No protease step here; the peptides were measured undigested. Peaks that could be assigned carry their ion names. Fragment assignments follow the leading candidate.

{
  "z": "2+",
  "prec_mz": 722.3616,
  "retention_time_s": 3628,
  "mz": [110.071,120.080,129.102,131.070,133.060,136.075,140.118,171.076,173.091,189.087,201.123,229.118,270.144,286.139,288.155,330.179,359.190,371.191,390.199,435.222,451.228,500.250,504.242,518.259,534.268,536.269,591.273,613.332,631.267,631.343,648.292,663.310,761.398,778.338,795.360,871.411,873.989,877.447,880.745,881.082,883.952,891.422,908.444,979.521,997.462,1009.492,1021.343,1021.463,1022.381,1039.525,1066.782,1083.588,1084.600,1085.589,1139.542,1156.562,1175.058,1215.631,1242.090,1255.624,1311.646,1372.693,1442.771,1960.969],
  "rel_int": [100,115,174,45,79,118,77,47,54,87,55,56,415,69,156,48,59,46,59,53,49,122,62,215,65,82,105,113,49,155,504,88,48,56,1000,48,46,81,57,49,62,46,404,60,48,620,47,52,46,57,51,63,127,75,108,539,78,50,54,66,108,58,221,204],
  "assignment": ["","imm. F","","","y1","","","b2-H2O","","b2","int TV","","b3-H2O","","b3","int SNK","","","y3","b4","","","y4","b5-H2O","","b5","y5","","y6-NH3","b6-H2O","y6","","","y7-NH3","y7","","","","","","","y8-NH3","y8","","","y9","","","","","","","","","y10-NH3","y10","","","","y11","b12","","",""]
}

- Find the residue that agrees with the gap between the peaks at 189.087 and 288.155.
  The interval measures 99.068 and matches valine (V), residue mass 99.068.

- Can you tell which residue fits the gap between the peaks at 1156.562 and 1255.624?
  Between the peaks lies a gap of 99.062, matching valine (V), for which the residue mass is 99.068.

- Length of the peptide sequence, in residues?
  Number of residues: 13.

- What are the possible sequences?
  STVFTIFGSNKEN, probability 0.99

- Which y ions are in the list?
  y1, y3, y4, y5, y6, y7, y8, y9, y10 and y11.

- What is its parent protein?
  Sortilin-related receptor (SORL1, A0AAA9TD06), residues 620 to 632.

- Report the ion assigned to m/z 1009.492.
  At m/z 1009.492: y9, corresponding to the last 9 residues (TIFGSNKEN), charge 1+.